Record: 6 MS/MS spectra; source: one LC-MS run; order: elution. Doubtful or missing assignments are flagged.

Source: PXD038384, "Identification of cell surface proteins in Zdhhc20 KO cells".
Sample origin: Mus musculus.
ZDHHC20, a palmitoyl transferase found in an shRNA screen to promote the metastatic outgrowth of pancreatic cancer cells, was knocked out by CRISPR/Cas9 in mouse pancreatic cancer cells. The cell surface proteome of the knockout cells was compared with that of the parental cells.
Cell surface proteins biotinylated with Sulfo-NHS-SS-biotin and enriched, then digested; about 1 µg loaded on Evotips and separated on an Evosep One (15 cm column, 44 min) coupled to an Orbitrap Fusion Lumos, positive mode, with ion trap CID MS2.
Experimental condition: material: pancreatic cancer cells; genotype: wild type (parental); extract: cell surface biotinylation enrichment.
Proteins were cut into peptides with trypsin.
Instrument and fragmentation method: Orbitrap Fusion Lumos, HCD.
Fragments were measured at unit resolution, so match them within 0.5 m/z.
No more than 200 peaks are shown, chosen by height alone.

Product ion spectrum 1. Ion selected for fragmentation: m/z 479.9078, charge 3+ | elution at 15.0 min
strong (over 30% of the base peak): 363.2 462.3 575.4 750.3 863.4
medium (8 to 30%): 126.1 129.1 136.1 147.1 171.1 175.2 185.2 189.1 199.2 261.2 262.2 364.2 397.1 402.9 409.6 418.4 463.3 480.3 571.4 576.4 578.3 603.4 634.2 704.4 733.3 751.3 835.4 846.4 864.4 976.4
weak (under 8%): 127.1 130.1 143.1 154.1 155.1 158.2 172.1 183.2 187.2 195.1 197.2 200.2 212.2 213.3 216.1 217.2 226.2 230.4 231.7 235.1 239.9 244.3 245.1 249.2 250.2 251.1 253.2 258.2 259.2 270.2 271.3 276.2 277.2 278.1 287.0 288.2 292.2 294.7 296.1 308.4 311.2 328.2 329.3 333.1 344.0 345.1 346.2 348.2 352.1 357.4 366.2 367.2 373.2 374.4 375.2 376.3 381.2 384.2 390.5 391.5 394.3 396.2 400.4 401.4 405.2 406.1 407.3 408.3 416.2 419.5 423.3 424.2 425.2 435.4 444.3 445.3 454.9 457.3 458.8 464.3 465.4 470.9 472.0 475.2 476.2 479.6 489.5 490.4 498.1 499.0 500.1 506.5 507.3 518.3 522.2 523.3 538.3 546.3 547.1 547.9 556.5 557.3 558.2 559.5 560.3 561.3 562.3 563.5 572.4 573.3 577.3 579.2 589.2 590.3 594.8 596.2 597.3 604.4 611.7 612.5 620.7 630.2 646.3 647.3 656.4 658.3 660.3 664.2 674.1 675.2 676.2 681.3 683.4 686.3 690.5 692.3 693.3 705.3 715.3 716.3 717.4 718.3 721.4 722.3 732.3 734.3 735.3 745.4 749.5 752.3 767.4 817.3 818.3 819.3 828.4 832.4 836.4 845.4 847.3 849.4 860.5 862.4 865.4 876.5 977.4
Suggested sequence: GNGPHDN[+0.9840]GIIVSTR, 0.45; GN[+0.9840]GPHDNGIIVSTR, 0.30; other, 0.25
Same sequence; the site is what is uncertain.
Assigned peaks, assuming the first: [(175.2, "y1"), (276.2, "y2"), (363.2, "y3"), (364.2, "y3 M+1"), (462.3, "y4"), (575.4, "y5"), (576.4, "y5 M+1"), (578.3, "b6"), (634.2, "y12^2"), (693.3, "b7"), (733.3, "b8-NH3"), (734.3, "b8-NH3 M+1"), (750.3, "b8"), (751.3, "b8 M+1"), (846.4, "b9-NH3"), (847.3, "b9-NH3 M+1"), (860.5, "y8"), (863.4, "b9"), (864.4, "b9 M+1"), (976.4, "b10"), (977.4, "b10 M+1")]

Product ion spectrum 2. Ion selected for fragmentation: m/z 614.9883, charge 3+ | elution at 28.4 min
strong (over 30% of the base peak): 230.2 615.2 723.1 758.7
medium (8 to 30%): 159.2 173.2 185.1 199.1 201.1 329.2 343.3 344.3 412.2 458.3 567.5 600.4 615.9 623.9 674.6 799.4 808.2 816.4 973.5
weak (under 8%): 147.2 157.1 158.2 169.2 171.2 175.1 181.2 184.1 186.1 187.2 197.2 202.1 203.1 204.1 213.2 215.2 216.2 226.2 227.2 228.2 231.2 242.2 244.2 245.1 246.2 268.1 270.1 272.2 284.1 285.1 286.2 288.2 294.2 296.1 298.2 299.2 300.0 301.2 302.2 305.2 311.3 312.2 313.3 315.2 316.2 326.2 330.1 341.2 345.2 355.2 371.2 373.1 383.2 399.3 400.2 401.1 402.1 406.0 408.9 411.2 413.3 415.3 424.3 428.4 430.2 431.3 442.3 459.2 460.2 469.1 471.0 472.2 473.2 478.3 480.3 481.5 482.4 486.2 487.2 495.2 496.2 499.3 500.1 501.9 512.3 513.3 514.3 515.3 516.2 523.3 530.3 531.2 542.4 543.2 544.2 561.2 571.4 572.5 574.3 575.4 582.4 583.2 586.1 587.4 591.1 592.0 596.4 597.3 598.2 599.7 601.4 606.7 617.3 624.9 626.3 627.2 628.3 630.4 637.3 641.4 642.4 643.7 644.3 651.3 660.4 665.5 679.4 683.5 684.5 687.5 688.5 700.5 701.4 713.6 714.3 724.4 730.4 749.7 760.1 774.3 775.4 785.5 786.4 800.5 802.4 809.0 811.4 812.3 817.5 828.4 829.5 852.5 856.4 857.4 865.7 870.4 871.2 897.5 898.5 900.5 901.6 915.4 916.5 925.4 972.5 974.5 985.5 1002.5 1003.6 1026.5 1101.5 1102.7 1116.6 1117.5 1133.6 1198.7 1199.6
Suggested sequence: TGAISLTPEGSQELDPVK as its M+1 isotope, 0.60; TGAISLTPEGSQ[+0.9840]ELDPVK, 0.35
The 1 Da shift has two readings: isotope or deamidation.
Taxon: Mus musculus
Assigned peaks, assuming the first: [(159.2, "b2"), (230.2, "b3"), (343.3, "y3 or b4"), (412.2, "b5-H2O"), (458.3, "y4"), (571.4, "y5"), (700.5, "y6")]

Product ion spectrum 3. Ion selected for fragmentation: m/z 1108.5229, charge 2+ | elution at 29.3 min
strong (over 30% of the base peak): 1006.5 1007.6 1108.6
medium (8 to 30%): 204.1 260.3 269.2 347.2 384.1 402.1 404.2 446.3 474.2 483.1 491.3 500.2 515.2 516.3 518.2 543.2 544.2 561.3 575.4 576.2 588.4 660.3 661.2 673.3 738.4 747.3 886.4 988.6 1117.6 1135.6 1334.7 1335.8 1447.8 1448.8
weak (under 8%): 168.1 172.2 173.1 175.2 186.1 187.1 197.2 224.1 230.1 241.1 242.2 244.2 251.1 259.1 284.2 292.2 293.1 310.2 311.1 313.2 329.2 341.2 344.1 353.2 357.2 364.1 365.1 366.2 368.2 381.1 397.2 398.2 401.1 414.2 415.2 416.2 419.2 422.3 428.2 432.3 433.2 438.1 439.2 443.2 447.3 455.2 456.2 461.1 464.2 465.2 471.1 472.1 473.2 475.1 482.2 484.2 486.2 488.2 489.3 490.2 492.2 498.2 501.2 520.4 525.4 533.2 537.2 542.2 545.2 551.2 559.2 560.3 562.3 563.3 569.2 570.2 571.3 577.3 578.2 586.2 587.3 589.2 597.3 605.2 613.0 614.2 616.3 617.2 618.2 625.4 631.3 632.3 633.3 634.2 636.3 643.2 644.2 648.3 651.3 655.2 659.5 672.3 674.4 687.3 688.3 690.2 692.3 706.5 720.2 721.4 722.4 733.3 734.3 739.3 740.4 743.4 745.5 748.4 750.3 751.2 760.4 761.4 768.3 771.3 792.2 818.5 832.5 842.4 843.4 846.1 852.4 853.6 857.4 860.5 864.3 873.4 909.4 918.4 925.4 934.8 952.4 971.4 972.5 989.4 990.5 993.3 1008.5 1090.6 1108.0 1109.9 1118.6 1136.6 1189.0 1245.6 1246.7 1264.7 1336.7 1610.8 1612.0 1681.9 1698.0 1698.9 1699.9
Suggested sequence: NGSCGVSYIAQEPGNYEVSIK as its M+1 isotope, 0.99
Modifications: none
Chemical formula: C95H147N25O34S
Calculated mass: 2214.0263 Da
Bond coverage: 16 of 20
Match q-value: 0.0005
Taxon: Mus musculus
Assigned peaks: [(241.1, "b3-H2O"), (259.1, "b3"), (260.3, "y2"), (344.1, "b4-H2O"), (347.2, "y3"), (401.1, "b5-H2O"), (402.1, "b5-NH3"), (419.2, "b5"), (428.2, "y4-H2O"), (446.3, "y4"), (447.3, "y4 M+1"), (490.2, "a6"), (500.2, "b6-H2O"), (518.2, "b6"), (575.4, "y5"), (576.2, "y5 M+1"), (587.3, "b7-H2O"), (605.2, "b7"), (632.3, "y11^2"), (721.4, "y6-NH3"), (738.4, "y6"), (739.3, "y6 M+1"), (750.3, "b8-H2O"), (768.3, "b8"), (852.4, "y7"), (864.3, "b9-NH3"), (909.4, "y8"), (952.4, "b10"), (988.6, "y9-H2O"), (1006.5, "y9"), (1007.6, "y9 M+1"), (1117.6, "y10-H2O"), (1135.6, "y10"), (1136.6, "y10 M+1"), (1245.6, "y11-H2O"), (1334.7, "y12"), (1335.8, "y12 M+1"), (1447.8, "y13"), (1448.8, "y13 M+1"), (1610.8, "y14")]

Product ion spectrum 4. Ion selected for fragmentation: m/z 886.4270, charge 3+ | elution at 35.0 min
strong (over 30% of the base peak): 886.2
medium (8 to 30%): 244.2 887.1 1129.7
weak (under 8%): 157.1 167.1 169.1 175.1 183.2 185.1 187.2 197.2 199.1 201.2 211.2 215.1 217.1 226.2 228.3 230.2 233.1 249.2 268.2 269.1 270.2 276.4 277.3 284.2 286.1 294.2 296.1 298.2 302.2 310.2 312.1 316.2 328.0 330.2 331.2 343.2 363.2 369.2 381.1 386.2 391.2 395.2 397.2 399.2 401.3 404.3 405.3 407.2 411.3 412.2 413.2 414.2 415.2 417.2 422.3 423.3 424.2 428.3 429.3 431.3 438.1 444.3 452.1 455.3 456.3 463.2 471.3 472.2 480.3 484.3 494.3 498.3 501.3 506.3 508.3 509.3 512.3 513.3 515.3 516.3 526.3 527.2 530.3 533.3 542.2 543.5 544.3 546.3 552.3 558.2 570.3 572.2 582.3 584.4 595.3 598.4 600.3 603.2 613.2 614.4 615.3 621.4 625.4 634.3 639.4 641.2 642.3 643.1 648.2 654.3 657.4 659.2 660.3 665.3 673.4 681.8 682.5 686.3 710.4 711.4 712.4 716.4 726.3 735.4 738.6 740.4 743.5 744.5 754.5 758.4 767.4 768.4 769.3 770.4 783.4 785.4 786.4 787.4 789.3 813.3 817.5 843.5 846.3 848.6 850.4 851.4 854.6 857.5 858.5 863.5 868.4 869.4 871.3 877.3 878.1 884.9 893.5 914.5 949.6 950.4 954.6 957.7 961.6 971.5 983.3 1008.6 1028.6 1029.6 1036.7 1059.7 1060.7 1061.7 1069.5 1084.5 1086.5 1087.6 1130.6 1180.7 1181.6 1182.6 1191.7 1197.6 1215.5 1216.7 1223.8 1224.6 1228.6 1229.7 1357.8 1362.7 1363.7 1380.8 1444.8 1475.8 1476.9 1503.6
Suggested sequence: LPSTGEGTQFYLFEHVDNAQQFK as its M+1 isotope, 0.90
Modifications: none
Chemical formula: C121H174N30O38
Calculated mass: 2655.2605 Da
Bond coverage: 17 of 22
Taxon: Mus musculus
Assigned peaks: [(183.2, "a2"), (211.2, "b2"), (294.2, "y2"), (298.2, "b3"), (399.2, "b4"), (422.3, "y3"), (621.4, "y5"), (642.3, "b7"), (735.4, "y6"), (738.6, "y12^2"), (743.5, "b8"), (843.5, "a9"), (850.4, "y7"), (851.4, "y7 M+1"), (871.3, "b9"), (893.5, "y14^2"), (949.6, "y8"), (950.4, "y8 M+1"), (957.7, "y15^2"), (961.6, "b17^2"), (1036.7, "y17^2"), (1086.5, "y9"), (1087.6, "y9 M+1"), (1129.7, "y19^2"), (1215.5, "y10"), (1223.8, "y21^2"), (1362.7, "y11"), (1363.7, "y11 M+1"), (1475.8, "y12"), (1476.9, "y12 M+1")]

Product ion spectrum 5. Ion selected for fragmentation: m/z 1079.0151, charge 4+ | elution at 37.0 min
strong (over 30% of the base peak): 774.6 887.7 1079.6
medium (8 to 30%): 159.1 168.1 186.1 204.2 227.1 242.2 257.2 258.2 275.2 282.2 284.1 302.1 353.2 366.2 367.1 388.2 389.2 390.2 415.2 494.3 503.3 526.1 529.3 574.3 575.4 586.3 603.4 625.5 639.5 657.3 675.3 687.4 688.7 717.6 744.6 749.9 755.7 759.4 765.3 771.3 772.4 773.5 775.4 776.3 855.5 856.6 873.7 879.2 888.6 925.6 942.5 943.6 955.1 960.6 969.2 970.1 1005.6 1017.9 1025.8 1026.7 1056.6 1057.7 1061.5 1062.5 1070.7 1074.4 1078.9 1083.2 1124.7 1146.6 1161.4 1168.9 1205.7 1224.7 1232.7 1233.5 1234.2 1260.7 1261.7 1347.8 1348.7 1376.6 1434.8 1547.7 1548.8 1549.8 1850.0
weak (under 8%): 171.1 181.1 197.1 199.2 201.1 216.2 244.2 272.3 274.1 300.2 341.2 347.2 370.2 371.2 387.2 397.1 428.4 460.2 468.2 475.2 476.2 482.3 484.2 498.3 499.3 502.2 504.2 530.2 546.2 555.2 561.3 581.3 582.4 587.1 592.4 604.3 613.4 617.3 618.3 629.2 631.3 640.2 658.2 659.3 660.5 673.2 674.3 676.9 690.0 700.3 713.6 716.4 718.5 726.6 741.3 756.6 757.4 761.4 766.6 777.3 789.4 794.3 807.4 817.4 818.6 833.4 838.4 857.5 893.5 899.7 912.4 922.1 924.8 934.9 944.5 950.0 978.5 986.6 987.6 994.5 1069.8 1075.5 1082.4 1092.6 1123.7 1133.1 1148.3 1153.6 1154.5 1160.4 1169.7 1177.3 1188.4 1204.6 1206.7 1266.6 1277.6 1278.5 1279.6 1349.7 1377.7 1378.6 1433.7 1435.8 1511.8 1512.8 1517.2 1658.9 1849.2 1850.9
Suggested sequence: DLHYQNPHSNAVGN[+0.9840]PEYLNTAQPTCLSSGFNSPALWIQK, 0.55; DLHYQNPHSNAVGNPEYLN[+0.9840]TAQPTCLSSGFNSPALWIQK, 0.10; DLHYQNPHSNAVGNPEYLNTAQPTCLSSGFN[+0.9840]SPALWIQK, 0.10; DLHYQNPHSN[+0.9840]AVGNPEYLNTAQPTCLSSGFNSPALWIQK, 0.10; other, 0.15
Same sequence; the site is what is uncertain.
Taxon: Mus musculus
Assigned peaks, assuming the first: [(159.1, "imm. W"), (201.1, "a2"), (257.2, "y2-H2O"), (258.2, "y2-NH3"), (275.2, "y2"), (366.2, "b3"), (388.2, "y3"), (529.3, "b4"), (574.3, "y4"), (575.4, "y4 M+1"), (639.5, "b11^2"), (657.3, "b5"), (687.4, "y5"), (688.7, "b12^2"), (771.3, "b6"), (774.6, "y14^2 or b14^2"), (838.4, "y7-NH3"), (855.5, "y7"), (856.6, "y7 M+1"), (942.5, "y8"), (1056.6, "y9"), (1057.7, "y9 M+1"), (1083.2, "b19^2"), (1124.7, "b20-H2O^2 or b31^3"), (1233.5, "b22^2"), (1260.7, "y11"), (1261.7, "y11 M+1"), (1277.6, "b11"), (1347.8, "y12"), (1348.7, "y12 M+1"), (1376.6, "b12"), (1377.7, "b12 M+1"), (1433.7, "b13"), (1434.8, "y13"), (1435.8, "y13 M+1"), (1547.7, "y14"), (1548.8, "b14"), (1549.8, "b14 M+1")]

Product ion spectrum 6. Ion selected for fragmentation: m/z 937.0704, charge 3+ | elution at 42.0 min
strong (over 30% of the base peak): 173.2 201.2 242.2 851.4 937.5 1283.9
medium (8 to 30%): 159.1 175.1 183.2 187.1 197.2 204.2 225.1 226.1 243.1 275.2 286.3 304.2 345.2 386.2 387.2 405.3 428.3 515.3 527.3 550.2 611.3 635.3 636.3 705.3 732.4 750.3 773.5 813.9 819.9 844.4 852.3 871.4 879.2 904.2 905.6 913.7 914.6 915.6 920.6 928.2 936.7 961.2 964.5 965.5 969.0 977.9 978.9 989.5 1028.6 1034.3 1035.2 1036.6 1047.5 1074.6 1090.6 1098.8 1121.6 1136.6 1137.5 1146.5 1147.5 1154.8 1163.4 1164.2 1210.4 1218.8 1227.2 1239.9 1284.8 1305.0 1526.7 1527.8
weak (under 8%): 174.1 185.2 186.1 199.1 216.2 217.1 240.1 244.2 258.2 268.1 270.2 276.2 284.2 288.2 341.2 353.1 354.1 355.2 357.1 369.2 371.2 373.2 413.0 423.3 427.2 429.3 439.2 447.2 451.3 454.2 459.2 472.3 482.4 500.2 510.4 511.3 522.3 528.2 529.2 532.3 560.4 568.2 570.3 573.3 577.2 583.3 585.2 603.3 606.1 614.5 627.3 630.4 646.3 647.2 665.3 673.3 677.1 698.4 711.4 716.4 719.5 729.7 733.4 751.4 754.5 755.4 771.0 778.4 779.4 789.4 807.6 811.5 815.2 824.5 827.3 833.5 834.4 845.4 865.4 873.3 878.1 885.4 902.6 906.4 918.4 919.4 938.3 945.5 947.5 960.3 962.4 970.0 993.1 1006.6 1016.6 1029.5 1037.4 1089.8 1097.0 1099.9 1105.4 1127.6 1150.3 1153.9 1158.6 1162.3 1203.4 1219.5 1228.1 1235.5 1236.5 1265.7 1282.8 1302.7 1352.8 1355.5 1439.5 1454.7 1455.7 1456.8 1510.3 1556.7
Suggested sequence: TVCTYWEDFHSCTVTALTDCQEGAK as its M+1 isotope, 0.98
Modifications: none
Chemical formula: C120H178N30O42S3
Calculated mass: 2807.1877 Da
Bond coverage: 14 of 24
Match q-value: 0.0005
Taxon: Mus musculus
Assigned peaks: [(159.1, "imm. W"), (173.2, "a2"), (183.2, "b2-H2O"), (201.2, "b2"), (275.2, "y3"), (304.2, "b3"), (387.2, "b4-H2O or y4-NH3"), (405.3, "b4"), (515.3, "y5-NH3"), (532.3, "y5"), (568.2, "b5"), (635.3, "y6"), (636.3, "y6 M+1"), (732.4, "y7-H2O"), (733.4, "y7-H2O M+1"), (750.3, "y7"), (751.4, "y7 M+1"), (754.5, "b6"), (851.4, "y8"), (852.3, "y8 M+1"), (865.4, "b7-H2O"), (964.5, "y9"), (965.5, "y9 M+1"), (1136.6, "y11"), (1137.5, "y11 M+1"), (1235.5, "y12"), (1236.5, "y12 M+1"), (1526.7, "y15"), (1527.8, "y15 M+1")]